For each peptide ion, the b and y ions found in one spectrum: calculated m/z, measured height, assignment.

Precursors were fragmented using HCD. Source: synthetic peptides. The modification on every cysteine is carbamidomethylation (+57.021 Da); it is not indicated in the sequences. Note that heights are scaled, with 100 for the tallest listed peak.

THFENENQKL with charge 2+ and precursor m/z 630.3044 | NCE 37
- 239.11=100 b2+
- 260.20=20 y2+
- 386.18=34 b3+
- 388.26=3 y3+
- 502.30=3 y4+
- 515.22=13 b4+
- 629.27=12 b5+
- 745.38=3 y6+
- 758.31=18 b6+
- 872.35=9 b7+
- 874.43=4 y7+
- 1000.41=4 b8+
- 1021.49=11 y8+

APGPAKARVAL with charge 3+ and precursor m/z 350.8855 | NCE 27
- 132.10=8 y1+
- 169.10=6 b2+
- 203.14=2 y2+
- 226.12=4 b3+
- 323.17=7 b4+
- 329.22=3 y6++
- 364.74=2 y7++
- 413.27=36 y8++
- 424.76=15 b9++
- 441.78=100 y9++
- 458.31=3 y4+
- 460.28=3 b10++
- 490.31=88 y10++
- 529.35=26 y5+
- 657.44=14 y6+
- 728.48=14 y7+
- 825.53=5 y8+
- 882.55=7 y9+

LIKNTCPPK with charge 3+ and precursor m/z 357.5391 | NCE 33
- 147.11=13 y1+
- 171.11=1 y3++
- 227.18=3 b2+
- 244.17=50 y2+
- 341.22=100 y3+
- 422.72=14 y7++
- 469.31=2 b4+
- 479.26=2 y8++
- 501.25=11 y4+
- 570.36=2 b5+
- 602.30=9 y5+
- 716.34=34 y6+
- 844.43=5 y7+

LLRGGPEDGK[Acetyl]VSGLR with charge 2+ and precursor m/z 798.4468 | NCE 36
- 175.12=44 y1+
- 227.18=12 b2+
- 345.22=6 y3+
- 383.28=19 b3+
- 432.26=11 y4+
- 533.29=6 b10++
- 685.36=14 y13++
- 723.41=13 b7+
- 741.90=5 y14++
- 758.45=100 y7+
- 838.44=87 b8+
- 873.48=16 y8+
- 895.46=6 b9+
- 1065.57=25 b10+
- 1099.57=22 y10+
- 1156.60=15 y11+
- 1164.64=7 b11+
- 1213.62=53 y12+
- 1308.69=5 b13+
- 1421.77=6 b14+

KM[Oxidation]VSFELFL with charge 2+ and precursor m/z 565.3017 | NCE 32
- 132.10=24 y1+
- 276.14=4 b2+
- 279.17=57 y2+
- 369.68=4 b6++
- 375.21=7 b3+
- 426.22=1 b7++
- 462.24=5 b4+
- 609.31=13 b5+
- 738.35=69 b6+
- 851.43=100 b7+
- 998.50=12 b8+

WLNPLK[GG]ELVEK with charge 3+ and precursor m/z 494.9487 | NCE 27
- 147.11=19 y1+
- 276.16=25 y2+
- 300.17=25 b2+
- 375.22=31 y3+
- 414.21=29 b3+
- 430.25=21 y6++
- 433.75=3 b6++
- 486.79=8 y7++
- 488.31=30 y4+
- 498.27=2 b7++
- 511.27=13 b4+
- 535.32=100 y8++
- 554.81=1 b8++
- 592.34=50 y9++
- 617.35=78 y5+
- 624.35=19 b5+
- 648.88=23 y10++
- 668.87=4 b10++
- 859.49=54 y6+
- 972.57=5 y7+
- 995.53=3 b7+
- 1069.63=15 y8+
- 1108.61=2 b8+